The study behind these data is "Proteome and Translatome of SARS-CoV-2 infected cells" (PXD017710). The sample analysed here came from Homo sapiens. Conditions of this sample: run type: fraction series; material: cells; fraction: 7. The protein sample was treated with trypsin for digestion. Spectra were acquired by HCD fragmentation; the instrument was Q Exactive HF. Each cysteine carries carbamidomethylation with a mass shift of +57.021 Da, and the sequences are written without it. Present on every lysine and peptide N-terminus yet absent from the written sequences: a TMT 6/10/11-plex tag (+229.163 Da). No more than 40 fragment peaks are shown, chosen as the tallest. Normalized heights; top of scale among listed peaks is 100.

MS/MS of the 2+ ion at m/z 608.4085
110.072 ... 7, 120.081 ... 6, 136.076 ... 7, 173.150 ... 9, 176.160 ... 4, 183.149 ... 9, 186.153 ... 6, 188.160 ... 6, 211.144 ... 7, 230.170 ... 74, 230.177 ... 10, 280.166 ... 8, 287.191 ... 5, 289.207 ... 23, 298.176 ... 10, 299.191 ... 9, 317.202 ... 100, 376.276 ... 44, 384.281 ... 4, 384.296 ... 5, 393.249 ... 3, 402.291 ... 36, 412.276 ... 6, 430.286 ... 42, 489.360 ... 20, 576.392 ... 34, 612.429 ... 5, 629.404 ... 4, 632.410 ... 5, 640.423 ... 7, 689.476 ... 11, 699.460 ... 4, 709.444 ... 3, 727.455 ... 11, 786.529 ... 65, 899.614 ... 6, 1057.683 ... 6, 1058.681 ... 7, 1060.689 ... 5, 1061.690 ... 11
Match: SIPLSIK
Estimated probability: 90%
Close rivals: SLPLSLK 5%
Modified residues: only the fixed ones; Molecular formula: C51[13C]8H104N10[15N]2O14; Monoisotopic mass: 1214.8004 Da; Cleavages seen: 6 of 6; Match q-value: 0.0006; Order taken from the database: none
Peak identities for the first candidate: b1 at 317.20; whole tag at 230.17; y5 at 786.53; y1 at 376.28; b2 at 430.29; a2 at 402.29; y3 at 576.39; a1 at 289.21; y2 at 489.36; b5 at 727.46; y4 at 689.48; PLS internal at 298.18; IP-28 internal at 183.15; PLS-18 internal at 280.17; b4 at 640.42; IP internal at 211.14; y6 at 899.61; b2-18 at 412.28; a4 at 612.43; a5 at 699.46; b5-18 at 709.44